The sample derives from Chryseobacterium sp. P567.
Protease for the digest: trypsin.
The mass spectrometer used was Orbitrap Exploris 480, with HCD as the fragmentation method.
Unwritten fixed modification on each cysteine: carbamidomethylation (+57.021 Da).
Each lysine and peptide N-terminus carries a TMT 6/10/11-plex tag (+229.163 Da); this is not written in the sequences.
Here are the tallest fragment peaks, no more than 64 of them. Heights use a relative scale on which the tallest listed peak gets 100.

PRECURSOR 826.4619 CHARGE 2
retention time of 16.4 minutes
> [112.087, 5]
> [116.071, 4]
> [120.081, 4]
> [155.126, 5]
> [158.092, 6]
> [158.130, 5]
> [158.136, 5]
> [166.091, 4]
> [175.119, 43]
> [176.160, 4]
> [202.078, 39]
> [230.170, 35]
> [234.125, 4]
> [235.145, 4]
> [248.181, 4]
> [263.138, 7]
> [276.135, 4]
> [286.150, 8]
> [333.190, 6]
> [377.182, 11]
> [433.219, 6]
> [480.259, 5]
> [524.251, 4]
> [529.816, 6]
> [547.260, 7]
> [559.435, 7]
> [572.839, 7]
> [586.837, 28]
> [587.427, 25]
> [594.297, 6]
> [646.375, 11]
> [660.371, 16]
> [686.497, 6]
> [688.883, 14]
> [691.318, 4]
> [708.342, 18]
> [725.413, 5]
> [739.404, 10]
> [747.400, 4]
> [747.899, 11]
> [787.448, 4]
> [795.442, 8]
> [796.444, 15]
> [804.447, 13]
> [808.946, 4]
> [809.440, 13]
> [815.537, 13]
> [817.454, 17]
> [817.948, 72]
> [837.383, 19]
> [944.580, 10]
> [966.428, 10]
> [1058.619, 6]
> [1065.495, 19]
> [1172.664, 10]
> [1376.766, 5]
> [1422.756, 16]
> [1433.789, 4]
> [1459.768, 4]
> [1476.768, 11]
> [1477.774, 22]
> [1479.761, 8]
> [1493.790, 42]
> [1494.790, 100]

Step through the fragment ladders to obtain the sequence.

In neutral form, the 2+ precursor at m/z 826.4619 has a mass of 1650.909 Da.

y series read C-terminus first; origin at water plus a proton (19.018):
y1 175.119: +156.101 = R
y3 333.190: +158.071 = maybe A + S, or G + T; order not shown
y4 480.259: +147.069 = F
y5 594.297: +114.038 = N
y6 708.342: +114.045 = N
y7 837.383: +129.041 = E
y8 966.428: +129.045 = E
y9 1065.495: +99.067 = V
Step from the final y ion to the whole peptide (MH+): 586.42 = K(+229.16) with the terminal +229.16

For the b series, read from the N-terminus and start from a proton (1.007):
b1 587.427: +586.420 = K(+229.16) with the terminal +229.16
b2 686.497: +99.070 = V
b3 815.537: +129.040 = E
b4 944.580: +129.043 = E
b5 1058.619: +114.039 = N
b6 1172.664: +114.045 = N
b8 1376.766: +204.102 = maybe F + G; order not shown
From the final b ion to the full peptide (MH+, water subtracted): 257.14 = maybe R + T; order not shown

From b 1376.766, y 333.190 and the neutral mass: 57.03 = G
From b 1376.766, y 175.119 and the neutral mass: 101.04 = T

Calculated mass 1650.910 Da; matched peptide KVEENNFGTR.

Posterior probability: 0.99
Fragment matches: 817.948 is p-NH3^2 | 175.119 is y1 | 230.170 is tag ion | 586.837 is b6^2 | 587.427 is b1 | 1065.495 is y9 | 837.383 is y7 | 708.342 is y6 | 817.454 is p-H2O^2 | 660.371 is b7^2 | 688.883 is b8^2 | 815.537 is b3 | 944.580 is b4 | 739.404 is b9^2 | 966.428 is y8 | 1172.664 is b6 | 559.435 is a1 | 529.816 is b5^2 | 686.497 is b2 | 1058.619 is b5 | 158.092 is y1-NH3 | 594.297 is y5 | 333.190 is y3 | 112.087 is Imm-R-NH3 | 480.259 is y4 | 1376.766 is b8 | 120.081 is Imm-F | 691.318 is y6-NH3